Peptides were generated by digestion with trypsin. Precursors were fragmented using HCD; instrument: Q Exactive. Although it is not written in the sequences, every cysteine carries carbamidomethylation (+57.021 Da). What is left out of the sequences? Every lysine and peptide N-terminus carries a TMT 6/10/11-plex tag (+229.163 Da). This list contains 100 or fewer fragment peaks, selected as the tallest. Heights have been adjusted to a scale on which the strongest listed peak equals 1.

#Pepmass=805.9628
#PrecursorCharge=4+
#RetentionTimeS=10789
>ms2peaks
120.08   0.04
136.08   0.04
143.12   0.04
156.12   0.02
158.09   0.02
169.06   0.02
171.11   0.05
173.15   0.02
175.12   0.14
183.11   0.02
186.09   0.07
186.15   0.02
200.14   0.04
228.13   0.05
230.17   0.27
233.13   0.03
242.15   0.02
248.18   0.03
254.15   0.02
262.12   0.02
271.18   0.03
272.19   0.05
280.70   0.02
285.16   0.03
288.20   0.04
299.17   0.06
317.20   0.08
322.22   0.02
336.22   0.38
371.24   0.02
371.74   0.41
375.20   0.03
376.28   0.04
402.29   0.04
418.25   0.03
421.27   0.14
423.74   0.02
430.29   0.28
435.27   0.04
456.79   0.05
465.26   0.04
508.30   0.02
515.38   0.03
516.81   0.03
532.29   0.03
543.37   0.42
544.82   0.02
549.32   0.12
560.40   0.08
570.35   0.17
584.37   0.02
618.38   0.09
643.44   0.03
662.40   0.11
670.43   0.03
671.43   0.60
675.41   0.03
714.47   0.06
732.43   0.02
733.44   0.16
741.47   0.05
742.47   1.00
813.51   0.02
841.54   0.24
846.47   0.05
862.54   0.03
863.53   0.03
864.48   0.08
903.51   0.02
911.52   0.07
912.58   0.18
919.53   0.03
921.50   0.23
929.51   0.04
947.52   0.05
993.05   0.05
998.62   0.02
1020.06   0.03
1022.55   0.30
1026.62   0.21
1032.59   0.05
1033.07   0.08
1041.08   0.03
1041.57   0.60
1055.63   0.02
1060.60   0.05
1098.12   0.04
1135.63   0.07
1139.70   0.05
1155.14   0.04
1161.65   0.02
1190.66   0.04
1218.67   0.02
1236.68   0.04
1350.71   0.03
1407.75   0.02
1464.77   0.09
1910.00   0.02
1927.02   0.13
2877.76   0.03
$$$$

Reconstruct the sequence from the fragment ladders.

The precursor, m/z 805.9628 with charge state 4+, has neutral mass 3219.822 Da.

y ladder, starting at 19.018 for water plus a proton, read from the C-terminus:
y1 175.12: +156.10 = R
y2 288.20: +113.08 = L/I
y3 435.27: +147.07 = F
y4 549.32: +114.05 = N
y5 662.40: +113.08 = L/I
y6 733.44: +71.04 = A
y7 864.48: +131.04 = M
y8 921.50: +57.02 = G
y9 1022.55: +101.05 = T
y10 1135.63: +113.08 = L/I
y11 1236.68: +101.05 = T
y12 1350.71: +114.03 = N
y13 1407.75: +57.04 = G
y14 1464.77: +57.02 = G
Whole peptide (MH+) minus the last y ion: 1756.06 = an unread stretch

With a proton (1.007) as the starting point, the b ladder from the N-terminus reads:
b1 317.20: +316.19 = S with the terminal +229.16
b2 430.29: +113.09 = L/I
b3 543.37: +113.08 = L/I
b4 671.43: +128.06 = Q
b5 742.47: +71.04 = A
b6 841.54: +99.07 = V
b7 912.58: +71.04 = A
b8 1026.62: +114.04 = N
b9 1139.70: +113.08 = L/I

The complement of y 1464.77 lies 617.37 from b 1139.70: an unread stretch

Together the steps give SLLQAVANL(617.37 Da)GGNTLTGMALNFLR, with each open stretch written as its mass. Any L could be I.

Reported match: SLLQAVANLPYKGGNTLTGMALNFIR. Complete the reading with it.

PYK[TMT6plex] weighs 617.374, for the gap of 617.37.
Total: 3219.821 Da calculated, 3219.822 Da from the precursor.

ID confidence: 0.99
Identified fragments: 175.12 y1+, 288.20 y2+, 435.27 y3+, 549.32 y4+, 662.40 y5+, 733.44 y6+, 864.48 y7+, 921.50 y8+, 1022.55 y9+, 1135.63 y10+, 1236.68 y11+, 1350.71 y12+, 1407.75 y13+, 1464.77 y14+, 911.52 y15++, 993.05 y16++, 1041.57 y17++, 1098.12 y18++, 1155.14 y19++, 1190.66 y20++, 317.20 b1+, 430.29 b2+, 543.37 b3+, 671.43 b4+, 742.47 b5+, 841.54 b6+, 912.58 b7+, 1026.62 b8+, 1139.70 b9+, 158.09 y1-NH3+, 271.18 y2-NH3+, 418.25 y3-NH3+, 532.29 y4-NH3+, 1218.67 y11-H2O+, 1033.07 y17-NH3++, 402.29 a2+, 515.38 a3+, 714.47 a5+, 998.62 a8+, 143.12 internal AV-CO, 171.11 internal AV, 186.09 internal AN, 200.14 internal NL-CO, 228.13 internal NL, 242.15 internal LQ, 262.12 internal NF, 285.16 internal VAN, 299.17 internal QAV, 375.20 internal LNF, 618.38 internal PYK, 675.41 internal PYKG, 732.43 internal PYKGG, 846.47 internal PYKGGN, 120.08 imm(F), 136.08 imm(Y), 230.17 tag ion